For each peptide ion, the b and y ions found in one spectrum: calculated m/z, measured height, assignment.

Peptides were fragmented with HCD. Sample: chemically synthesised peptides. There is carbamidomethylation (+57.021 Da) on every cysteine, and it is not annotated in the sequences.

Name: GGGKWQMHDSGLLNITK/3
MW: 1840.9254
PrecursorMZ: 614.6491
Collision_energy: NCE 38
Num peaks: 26
115.050 203 b2
147.113 881 y1
248.160 999 y2
300.167 236 b4
361.245 217 y3
373.176 211 b7 2+
441.706 85 b8 2+
475.287 282 y4
486.246 382 b5
499.219 206 b9 2+
542.735 251 b10 2+
549.301 98 y10 2+
571.246 663 b11 2+
588.372 85 y5
614.305 725 b6
627.788 737 b12 2+
684.330 357 b13 2+
741.351 209 b14 2+
745.345 291 b7
845.509 201 y8
882.404 69 b8
960.536 275 y9
1097.595 109 y10
1141.484 91 b11
1254.568 90 b12
1367.652 71 b13

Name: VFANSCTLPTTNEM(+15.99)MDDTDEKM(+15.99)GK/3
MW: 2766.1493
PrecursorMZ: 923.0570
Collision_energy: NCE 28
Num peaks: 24
204.134 70 y2
247.144 768 b2
318.181 274 b3
351.170 106 y3
432.224 60 b4
479.265 116 y4
519.256 63 b5
593.242 55 y10 2+
608.307 162 y5
723.334 129 y6
788.302 53 y13 2+
824.382 129 y7
889.350 56 y15 2+
893.419 78 b8
937.876 999 y16 2+
994.418 185 y17 2+
1044.942 74 y18 2+
1054.436 124 y9
1124.958 89 y19 2+
1168.474 75 y20 2+
1185.476 66 y10
1225.495 68 y21 2+
1334.548 49 y23 2+
1575.597 55 y13

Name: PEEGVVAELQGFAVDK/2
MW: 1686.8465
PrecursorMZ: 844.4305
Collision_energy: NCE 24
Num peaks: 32
147.113 113 y1
227.103 577 b2
262.140 294 y2
356.145 590 b3
361.208 165 y3
413.167 319 b4
432.245 240 y4
512.235 999 b5
579.314 61 y5
611.304 651 b6
636.335 352 y6
638.351 18 y12 2+
682.341 257 b7
731.383 67 y14 2+
764.394 242 y7
795.904 20 y15 2+
811.383 203 b8
877.478 288 y8
924.467 117 b9
1006.520 371 y9
1052.526 110 b10
1077.557 838 y10
1109.547 35 b11
1176.626 858 y11
1256.616 57 b12
1275.694 76 y12
1327.653 64 b13
1332.716 190 y13
1426.721 62 b14
1461.758 222 y14
1541.748 39 b15
1590.801 30 y15

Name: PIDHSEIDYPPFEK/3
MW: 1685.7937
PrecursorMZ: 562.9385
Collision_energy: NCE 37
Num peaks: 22
147.113 204 y1
211.144 53 b2
232.119 67 b4 2+
275.635 96 b5 2+
276.155 138 y2
309.168 182 y5 2+
340.156 194 b6 2+
396.698 29 b7 2+
423.224 127 y3
454.211 248 b8 2+
463.230 161 b4
520.277 595 y4
535.743 28 b9 2+
550.262 123 b5
617.329 999 y5
679.305 249 b6
681.322 35 y11 2+
780.393 150 y6
792.389 75 b7
895.420 100 y7
907.416 324 b8
1070.479 62 b9

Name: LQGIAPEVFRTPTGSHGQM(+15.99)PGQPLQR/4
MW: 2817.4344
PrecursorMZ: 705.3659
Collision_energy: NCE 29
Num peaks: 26
175.119 50 y1
242.150 507 b2
299.171 201 b3
398.227 18 y7 2+
412.255 31 b4
471.745 16 y8 2+
483.293 13 b5
513.314 108 y4
564.285 22 y10 2+
632.814 25 y11 2+
655.367 17 b12 2+
676.330 18 y12 2+
704.025 38 y19 3+
734.401 29 b14 2+
779.390 525 y21 3+
795.447 202 y7
803.069 422 y22 3+
803.891 27 y15 2+
839.429 66 b24 3+
840.764 89 y23 3+
854.415 78 y16 2+
859.771 999 y24 3+
902.457 59 y25 3+
942.483 46 y8
1127.563 27 y10
1168.582 49 y21 2+

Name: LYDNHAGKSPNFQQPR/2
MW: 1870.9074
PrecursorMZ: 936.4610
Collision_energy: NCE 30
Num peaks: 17
272.172 249 y2
400.230 59 y3
528.289 68 y4
643.283 383 b5
675.357 84 y5
683.852 335 y12 2+
714.321 496 b6
740.874 483 y13 2+
771.342 229 b7
798.387 201 y14 2+
886.453 833 y7
899.437 330 b8
973.485 992 y8
986.469 63 b9
1101.580 174 y9
1158.601 999 y10
1229.639 662 y11

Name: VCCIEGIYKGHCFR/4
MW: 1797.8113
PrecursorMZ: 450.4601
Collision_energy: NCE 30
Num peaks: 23
175.119 125 y1
260.106 180 b2
310.142 69 y4 2+
322.187 66 y2
323.157 70 y7 3+
338.653 101 y5 2+
379.859 49 y9 3+
402.700 270 y6 2+
420.137 250 b3
482.218 203 y3
484.232 788 y7 2+
513.911 43 y12 3+
533.221 86 b4
540.774 81 y8 2+
567.255 141 y13 3+
569.285 791 y9 2+
619.277 160 y4
633.806 759 y10 2+
676.298 999 y5
690.348 353 y11 2+
770.363 96 y12 2+
804.393 296 y6
967.457 183 y7

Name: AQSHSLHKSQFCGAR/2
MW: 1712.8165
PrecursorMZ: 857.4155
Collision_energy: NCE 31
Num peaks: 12
175.119 198 y1
511.226 269 b5
624.310 191 b6
645.822 189 y11 2+
714.352 504 y12 2+
757.868 736 y13 2+
761.369 212 b7
825.367 842 y7
953.462 665 y8
1090.521 999 y9
1203.605 321 y10
1290.637 623 y11

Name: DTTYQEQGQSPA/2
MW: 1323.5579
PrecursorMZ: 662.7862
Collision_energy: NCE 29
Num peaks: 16
187.108 999 y2
217.082 52 b2
274.140 274 y3
318.130 39 b3
459.220 27 y5
481.193 25 b4
587.278 49 y6
609.251 48 b5
716.321 22 y7
738.294 69 b6
844.380 16 y8
866.353 29 b7
923.374 36 b8
1007.443 7 y9
1051.433 21 b9
1138.465 41 b10

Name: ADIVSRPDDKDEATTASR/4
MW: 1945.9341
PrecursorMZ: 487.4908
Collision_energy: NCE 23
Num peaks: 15
187.071 147 b2
300.155 68 b3
333.188 30 y3
434.236 67 y4
516.913 449 y14 3+
535.283 54 y5
547.260 133 y10 2+
549.936 964 y15 3+
587.631 999 y16 3+
606.321 45 y6
625.973 346 y17 3+
653.299 62 y12 2+
735.363 29 y7
774.866 46 y14 2+
850.390 24 y8